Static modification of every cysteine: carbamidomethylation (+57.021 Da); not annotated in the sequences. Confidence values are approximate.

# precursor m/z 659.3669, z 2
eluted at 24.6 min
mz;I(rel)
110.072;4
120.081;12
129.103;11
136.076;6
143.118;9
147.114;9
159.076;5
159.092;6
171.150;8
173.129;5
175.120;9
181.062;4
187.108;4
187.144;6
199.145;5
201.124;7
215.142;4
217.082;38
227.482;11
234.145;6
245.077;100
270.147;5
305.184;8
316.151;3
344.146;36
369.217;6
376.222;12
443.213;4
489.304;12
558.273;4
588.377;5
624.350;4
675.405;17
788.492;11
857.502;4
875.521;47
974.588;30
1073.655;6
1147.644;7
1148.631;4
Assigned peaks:
y1-H2O	129.103
y1	147.114
AS internal	159.076
VV-CO internal	171.150
SL-CO internal	173.129
VS internal	187.108
VV internal	199.145
SL internal	201.124
a2	217.082
y2	234.145
b2	245.077
y3	305.184
a3	316.151
b3	344.146
y4	376.222
b4	443.213
y5	489.304
y6	588.377
y7	675.405
y8	788.492
y9-H2O	857.502
y9	875.521
y10	974.588
y11	1073.655
Assignment: DEVVSLSVLAASK (99%)
Modified residues: none | Elemental formula: C57H100N14O21 | Calculated mass: 1316.7187 Da | Mass error: +0.4 ppm | Explained intensity: 80% | Stretches of unproven order: D1-E2

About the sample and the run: Digested with trypsin. These are HCD spectra acquired on Q Exactive HF.